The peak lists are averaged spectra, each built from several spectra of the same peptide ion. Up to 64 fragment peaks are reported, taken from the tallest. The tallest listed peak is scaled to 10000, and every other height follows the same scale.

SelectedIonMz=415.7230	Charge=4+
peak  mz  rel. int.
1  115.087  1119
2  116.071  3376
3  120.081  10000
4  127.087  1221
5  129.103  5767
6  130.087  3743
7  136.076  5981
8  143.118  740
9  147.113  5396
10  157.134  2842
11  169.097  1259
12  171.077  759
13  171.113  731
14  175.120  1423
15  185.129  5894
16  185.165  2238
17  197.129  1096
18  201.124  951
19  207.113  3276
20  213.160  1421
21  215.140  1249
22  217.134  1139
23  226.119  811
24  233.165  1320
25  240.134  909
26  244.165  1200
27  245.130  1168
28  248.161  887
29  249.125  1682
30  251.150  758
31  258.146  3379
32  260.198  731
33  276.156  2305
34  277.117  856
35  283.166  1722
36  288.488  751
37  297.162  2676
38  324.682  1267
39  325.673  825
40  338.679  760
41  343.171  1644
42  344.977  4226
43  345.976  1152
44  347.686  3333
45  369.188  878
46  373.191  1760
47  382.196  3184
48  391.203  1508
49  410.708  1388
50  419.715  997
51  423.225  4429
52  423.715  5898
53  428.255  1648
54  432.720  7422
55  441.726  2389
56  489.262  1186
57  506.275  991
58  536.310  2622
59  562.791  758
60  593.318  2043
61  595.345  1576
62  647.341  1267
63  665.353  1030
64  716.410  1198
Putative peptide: ARDIHTSTLELFEK (confidence 99%)
Chemical formula: C73H118N20O24
Calculated mass: 1658.8628 Da
Intensity explained: 52%
Backbone bonds with an ion: 10 of 13
Protein match: Ribosomal RNA large subunit methyltransferase G (rlmG, P42596)
Position in protein: 144-157
Labelled peaks: immonium F 120.081, y1-H2O 129.103, y1-NH3 130.087, y1 147.113, internal TL-H2O 197.129, internal TL 215.140, internal FE-CO 249.125, internal IH 251.150, y2-H2O 258.146, y2 276.156, internal FE 277.117, b5++ 297.162, b6-H2O++ 338.679, b3 343.171, b6++ 347.686, b7-H2O++ 382.196, b7++ 391.203, y3 423.225, b8-H2O++ 432.720, b8++ 441.726, b9-H2O++ 489.262, y4 536.310, b10++ 562.791, b5 593.318, y5-H2O 647.341, y5 665.353

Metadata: Species: Escherichia coli. MS/MS fragmentation: HCD.